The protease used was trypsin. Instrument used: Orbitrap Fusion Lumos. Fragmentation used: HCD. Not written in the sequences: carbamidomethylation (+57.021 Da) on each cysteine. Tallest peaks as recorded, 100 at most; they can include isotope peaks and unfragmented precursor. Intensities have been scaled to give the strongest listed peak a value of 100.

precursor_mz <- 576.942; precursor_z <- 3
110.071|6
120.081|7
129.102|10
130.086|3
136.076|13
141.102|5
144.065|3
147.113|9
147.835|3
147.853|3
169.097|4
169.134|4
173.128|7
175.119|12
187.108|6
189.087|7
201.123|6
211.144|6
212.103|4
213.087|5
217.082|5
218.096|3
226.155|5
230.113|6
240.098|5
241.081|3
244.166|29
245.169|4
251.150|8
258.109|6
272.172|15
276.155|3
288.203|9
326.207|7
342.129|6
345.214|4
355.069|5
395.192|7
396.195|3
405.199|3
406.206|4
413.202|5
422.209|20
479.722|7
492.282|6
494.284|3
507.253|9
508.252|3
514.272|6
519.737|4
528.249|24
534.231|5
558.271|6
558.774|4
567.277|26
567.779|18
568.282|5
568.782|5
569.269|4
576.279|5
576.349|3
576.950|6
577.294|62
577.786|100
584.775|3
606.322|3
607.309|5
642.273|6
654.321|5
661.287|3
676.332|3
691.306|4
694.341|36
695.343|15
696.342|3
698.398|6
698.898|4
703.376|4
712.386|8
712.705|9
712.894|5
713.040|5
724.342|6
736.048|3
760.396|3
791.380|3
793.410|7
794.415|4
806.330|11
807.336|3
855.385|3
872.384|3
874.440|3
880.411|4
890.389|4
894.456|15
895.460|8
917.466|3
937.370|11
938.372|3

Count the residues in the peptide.
It contains 15 residues.

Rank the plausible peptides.
- RFYEQMNGPVTSGSR | 99%

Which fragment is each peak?
y11++ 567.277 | y11++ isotope 567.779 | immonium Y 136.076 | y1 175.119 | y5 507.253 | immonium F 120.081 | y11-H2O++ 558.271 | b5 724.342 | y11++ 2nd isotope 568.282 | y11++ 3rd isotope 568.782 | y7 703.376 | y4 406.206 | y11-H2O++ isotope 558.774 | y5 isotope 508.252 | y6 606.322 | y9 874.440 | b6 855.385 | y8 760.396

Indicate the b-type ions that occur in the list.
b5 and b6.